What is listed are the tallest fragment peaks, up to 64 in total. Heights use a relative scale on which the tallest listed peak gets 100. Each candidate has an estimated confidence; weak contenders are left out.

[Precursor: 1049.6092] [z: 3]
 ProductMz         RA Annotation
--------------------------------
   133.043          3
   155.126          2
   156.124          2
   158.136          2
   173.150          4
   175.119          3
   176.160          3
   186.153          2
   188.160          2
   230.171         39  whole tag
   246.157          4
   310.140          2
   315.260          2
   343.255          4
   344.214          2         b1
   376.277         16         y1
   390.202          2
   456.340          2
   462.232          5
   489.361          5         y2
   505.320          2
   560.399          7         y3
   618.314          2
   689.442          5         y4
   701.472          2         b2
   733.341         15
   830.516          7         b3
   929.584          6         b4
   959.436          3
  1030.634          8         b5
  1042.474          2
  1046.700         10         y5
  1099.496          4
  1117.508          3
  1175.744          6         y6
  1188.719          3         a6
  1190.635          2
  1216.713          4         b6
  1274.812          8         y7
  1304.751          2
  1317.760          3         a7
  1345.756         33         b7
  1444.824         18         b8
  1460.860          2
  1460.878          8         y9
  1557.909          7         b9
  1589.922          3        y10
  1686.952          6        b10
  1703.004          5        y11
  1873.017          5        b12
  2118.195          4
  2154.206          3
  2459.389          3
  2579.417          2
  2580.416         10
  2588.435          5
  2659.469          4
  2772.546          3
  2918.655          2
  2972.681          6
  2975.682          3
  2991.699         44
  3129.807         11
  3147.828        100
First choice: (tmt)-NK(tmt)EVTWEVLEGEVEK(tmt)EALK(tmt)
Posterior probability: 0.99
Elemental formula: C131[13C]16H240N28[15N]4O42
Theoretical neutral mass: 3145.8046 Da
Matched intensity: 43%
Bonds covered: 17 of 18
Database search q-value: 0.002
Protein: Lupus La protein (SSB, P05455)
Observed mass: 3145.806 Da
Order not shown by the fragments: G11-E12

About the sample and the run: Organism: Homo sapiens. The sample: strain: iPSC line with NKX2-1 GFP and SFTPC tdTomato reporters; material: iPSC-derived alveolar epithelial type 2 cells; genotype: doxycycline-inducible KRAS G12D in AAVS1; extract: whole proteome; tmt mix: doxycycline vs vehicle. The protease here was trypsin. Mass spectrometer: Q Exactive HF-X. The peak lists were processed by MaxQuant, which moves fragments of known charge to their 1+ m/z.